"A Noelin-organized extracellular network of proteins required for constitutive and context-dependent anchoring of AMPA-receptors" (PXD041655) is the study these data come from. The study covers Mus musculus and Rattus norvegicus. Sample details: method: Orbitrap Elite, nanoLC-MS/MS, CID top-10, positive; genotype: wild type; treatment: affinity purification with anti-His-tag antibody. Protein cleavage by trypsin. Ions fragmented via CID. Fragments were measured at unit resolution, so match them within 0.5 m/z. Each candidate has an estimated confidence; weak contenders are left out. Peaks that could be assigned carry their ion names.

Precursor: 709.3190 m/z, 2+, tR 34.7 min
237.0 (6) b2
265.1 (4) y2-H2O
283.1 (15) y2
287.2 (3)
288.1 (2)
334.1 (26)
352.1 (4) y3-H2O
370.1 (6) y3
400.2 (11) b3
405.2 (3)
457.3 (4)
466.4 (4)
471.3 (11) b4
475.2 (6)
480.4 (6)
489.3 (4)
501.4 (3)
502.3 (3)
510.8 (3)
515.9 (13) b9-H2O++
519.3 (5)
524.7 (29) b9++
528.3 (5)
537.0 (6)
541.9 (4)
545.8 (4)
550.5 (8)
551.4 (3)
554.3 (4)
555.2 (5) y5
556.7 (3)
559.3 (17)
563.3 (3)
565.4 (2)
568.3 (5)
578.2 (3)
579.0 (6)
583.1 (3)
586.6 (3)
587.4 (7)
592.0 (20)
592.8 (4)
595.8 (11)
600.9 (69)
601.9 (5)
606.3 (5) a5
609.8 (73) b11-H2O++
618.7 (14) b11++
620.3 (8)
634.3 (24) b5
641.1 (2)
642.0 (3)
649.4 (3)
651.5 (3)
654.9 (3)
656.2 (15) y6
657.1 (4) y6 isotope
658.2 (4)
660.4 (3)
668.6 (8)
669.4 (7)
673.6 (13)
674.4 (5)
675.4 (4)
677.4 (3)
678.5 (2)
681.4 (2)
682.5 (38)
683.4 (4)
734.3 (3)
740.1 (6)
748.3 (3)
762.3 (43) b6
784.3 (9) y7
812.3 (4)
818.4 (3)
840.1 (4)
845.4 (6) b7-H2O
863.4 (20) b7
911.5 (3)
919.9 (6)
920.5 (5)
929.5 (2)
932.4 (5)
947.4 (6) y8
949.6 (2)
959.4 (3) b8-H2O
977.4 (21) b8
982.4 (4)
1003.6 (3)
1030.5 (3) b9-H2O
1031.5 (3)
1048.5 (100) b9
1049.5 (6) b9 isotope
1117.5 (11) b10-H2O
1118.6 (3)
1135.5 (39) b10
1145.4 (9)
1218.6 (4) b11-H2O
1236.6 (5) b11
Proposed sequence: VHYAYQTNASTY
Confidence in the match: high, 99%
PTMs: none; Chemical formula: C64H88N16O21; Calculated monoisotopic mass: 1416.6310 Da; Residues whose order the peaks leave open: V1-H2